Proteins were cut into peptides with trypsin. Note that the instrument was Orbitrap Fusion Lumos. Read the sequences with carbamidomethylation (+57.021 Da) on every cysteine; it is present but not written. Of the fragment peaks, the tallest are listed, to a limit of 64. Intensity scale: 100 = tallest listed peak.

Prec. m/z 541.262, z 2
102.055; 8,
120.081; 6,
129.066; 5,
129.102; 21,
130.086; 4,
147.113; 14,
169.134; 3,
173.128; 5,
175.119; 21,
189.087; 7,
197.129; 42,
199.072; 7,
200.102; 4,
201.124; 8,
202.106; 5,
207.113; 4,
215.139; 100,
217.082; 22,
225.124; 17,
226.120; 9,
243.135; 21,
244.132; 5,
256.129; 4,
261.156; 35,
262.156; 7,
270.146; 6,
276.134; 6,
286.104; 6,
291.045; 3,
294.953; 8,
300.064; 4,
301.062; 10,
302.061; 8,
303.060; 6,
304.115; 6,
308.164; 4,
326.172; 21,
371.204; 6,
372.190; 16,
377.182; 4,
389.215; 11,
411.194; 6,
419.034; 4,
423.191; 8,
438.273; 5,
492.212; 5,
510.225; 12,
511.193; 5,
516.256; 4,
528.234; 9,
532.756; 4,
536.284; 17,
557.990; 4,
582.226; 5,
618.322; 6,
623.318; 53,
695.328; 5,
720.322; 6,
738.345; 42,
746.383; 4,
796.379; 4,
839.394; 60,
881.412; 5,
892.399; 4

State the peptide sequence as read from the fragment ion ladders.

The neutral mass is 1080.509 Da for the 2+ precursor at m/z 541.262.

The y-ion series, read from the C-terminus, with a start of 19.018 (water plus a proton):
y1 147.113: +128.095 = K
y2 261.156: +114.043 = N
y3 389.215: +128.059 = Q
y4 536.284: +147.069 = F
y5 623.318: +87.034 = S
y6 738.345: +115.027 = D
y7 839.394: +101.049 = T
Delta (MH+ - last y): 242.12 = a gap (could be E + L/I, or K + N, in either order)

These singly charged ions give only part of the sequence: [242.12 Da]TDSFQNK.

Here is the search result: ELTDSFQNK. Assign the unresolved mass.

242.12: EL, 242.127 by calculation
Calculated mass 1080.509 Da; observed 1080.509 Da.

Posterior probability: 99%
Identified fragments:
  215.139 a_2
  839.394 y_7
  623.318 y_5
  738.345 y_6
  261.156 y_2
  217.082 internal TD
  129.102 y_1-H2O
  326.172 b_3-H2O
  243.135 b_2
  536.284 y_4
  225.124 b_2-H2O
  372.190 y_3-NH3
  147.113 y_1
  389.215 y_3
  528.234 b_5-H2O
  102.055 a_1
  189.087 internal TD-CO
  199.072 internal TD-H2O
  304.115 internal TDS
  120.081 Imm-F
  276.134 internal FQ
  286.104 internal TDS-H2O
  371.204 y_3-H2O
  411.194 y_7-H2O++
  244.132 y_2-NH3
  130.086 y_1-NH3